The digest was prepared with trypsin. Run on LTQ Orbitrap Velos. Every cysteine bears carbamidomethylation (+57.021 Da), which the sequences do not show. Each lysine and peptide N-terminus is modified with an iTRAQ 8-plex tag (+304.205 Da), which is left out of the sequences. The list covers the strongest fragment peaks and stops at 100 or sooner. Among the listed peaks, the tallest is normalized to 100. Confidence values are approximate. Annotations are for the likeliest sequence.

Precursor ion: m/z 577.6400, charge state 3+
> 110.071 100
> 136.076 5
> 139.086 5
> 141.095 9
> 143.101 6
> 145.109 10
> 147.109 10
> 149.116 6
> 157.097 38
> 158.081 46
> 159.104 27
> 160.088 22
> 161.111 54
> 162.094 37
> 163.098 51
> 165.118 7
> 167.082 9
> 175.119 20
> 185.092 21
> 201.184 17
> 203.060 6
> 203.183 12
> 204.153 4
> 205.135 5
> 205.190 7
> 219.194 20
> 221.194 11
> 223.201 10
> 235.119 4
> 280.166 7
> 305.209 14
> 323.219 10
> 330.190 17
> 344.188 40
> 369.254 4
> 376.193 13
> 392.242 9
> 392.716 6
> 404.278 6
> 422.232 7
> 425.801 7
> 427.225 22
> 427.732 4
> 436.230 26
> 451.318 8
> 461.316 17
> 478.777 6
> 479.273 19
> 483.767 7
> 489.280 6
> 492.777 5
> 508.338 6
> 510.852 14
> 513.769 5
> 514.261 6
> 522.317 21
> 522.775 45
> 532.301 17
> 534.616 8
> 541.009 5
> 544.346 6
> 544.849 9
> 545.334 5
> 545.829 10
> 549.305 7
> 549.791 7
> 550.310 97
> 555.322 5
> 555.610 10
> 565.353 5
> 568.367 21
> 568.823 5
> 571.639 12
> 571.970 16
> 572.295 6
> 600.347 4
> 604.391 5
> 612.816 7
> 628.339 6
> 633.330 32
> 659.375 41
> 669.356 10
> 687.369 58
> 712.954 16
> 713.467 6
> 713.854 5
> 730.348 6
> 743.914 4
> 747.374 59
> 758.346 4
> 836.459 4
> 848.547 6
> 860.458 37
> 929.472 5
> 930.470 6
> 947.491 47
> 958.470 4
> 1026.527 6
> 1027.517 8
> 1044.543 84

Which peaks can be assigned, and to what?
mz,ion
175.12,y1
160.09,y3^2+
376.19,y4
489.28,y5
633.33,y7
747.37,y8
860.46,y9
947.49,y10
1044.54,y11
522.78,y11^2+
392.24,b1
479.27,b2
550.31,b3
687.37,b4
344.19,b4^2+
392.72,b5^2+
436.23,b6^2+
492.78,b7^2+
549.79,b8^2+
730.35,y8-17
929.47,y10-18
930.47,y10-17
1026.53,y11-18
1027.52,y11-17
513.77,y11-18^2+
514.26,y11-17^2+
532.30,b3-18
669.36,b4-18
427.23,b6-18^2+
483.77,b7-18^2+
612.82,b10-18^2+
522.32,a3
659.38,a4
571.64,precursor-18^3+
571.97,precursor-17^3+
157.10,int(PS-28)
167.08,int(PS-18)
185.09,int(PS)
235.12,int(HP)
110.07,imm. H

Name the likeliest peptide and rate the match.
SSAHPSLNGSLGGSR
Match probability: 99%

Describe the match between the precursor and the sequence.
The deviation from the calculated m/z of 577.6411 is -1.9 ppm.

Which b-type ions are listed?
b1, b2, b3, b4, b5, b6, b7 and b8.